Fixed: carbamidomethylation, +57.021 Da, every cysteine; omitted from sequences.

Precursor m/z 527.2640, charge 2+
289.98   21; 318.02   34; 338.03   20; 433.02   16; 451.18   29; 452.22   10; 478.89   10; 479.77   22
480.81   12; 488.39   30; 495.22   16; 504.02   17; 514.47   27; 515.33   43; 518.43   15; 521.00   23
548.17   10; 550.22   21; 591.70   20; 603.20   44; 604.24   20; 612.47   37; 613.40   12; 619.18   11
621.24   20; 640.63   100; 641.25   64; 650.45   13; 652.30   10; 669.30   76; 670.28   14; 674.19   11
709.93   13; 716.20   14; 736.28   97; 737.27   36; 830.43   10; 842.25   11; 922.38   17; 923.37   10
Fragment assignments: 289.98 is a2, 318.02 is b2, 338.03 is y2, 433.02 is b3, 451.18 is y3, 452.22 is y3 isotope, 504.02 is b4, 518.43 is prec-H2O++, 550.22 is y4, 603.20 is b5, 621.24 is y5, 716.20 is b6, 736.28 is y6, 737.27 is y6 isotope, 922.38 is y7, 923.37 is y7 isotope
Proposed peptide: MWDAVLYR
Match confidence: confident
Modified residues: none
Calculated mass: 1052.5113 Da
Error: +2.0 ppm
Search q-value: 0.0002
Observed mass: 1052.513 Da

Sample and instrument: Proteins were subjected to digestion with trypsin. The technique used to fragment the peptides was CID. Fragments were measured at unit resolution, so match them within 0.5 m/z.